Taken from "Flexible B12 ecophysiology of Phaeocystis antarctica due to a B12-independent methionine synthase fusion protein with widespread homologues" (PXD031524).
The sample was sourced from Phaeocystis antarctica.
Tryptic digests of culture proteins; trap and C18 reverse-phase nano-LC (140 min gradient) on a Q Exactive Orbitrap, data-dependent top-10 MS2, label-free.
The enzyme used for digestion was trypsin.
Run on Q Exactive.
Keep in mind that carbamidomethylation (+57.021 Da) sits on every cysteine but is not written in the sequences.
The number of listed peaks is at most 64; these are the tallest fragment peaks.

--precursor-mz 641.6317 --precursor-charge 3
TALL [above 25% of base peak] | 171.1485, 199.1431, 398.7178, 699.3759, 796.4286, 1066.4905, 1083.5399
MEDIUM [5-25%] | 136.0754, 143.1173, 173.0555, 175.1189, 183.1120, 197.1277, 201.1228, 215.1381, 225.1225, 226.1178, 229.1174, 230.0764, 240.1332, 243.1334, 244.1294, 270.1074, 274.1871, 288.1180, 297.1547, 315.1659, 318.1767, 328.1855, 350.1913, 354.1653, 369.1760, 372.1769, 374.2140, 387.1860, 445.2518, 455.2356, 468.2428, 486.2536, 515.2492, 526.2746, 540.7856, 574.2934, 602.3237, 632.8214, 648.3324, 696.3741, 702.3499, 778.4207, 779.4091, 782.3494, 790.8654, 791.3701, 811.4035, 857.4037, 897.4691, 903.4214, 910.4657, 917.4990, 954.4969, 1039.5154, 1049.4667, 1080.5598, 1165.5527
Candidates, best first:
1. GDGLGDDKVYSNQEAAQR (99%)
Precursor neutral mass: 1921.873 Da
Assigned peaks: y9 1066.49, y4 445.25, y5 574.29, Y immonium 136.08, y1 175.12, b3 230.08, y8 903.42, b2 173.06, y6 702.35, y3 374.21, y14 2+ 13C 791.37, y10 1165.55, y9-NH3 1049.47, y14 2+ 790.87, b9 857.40, y14-NH3 2+ 782.35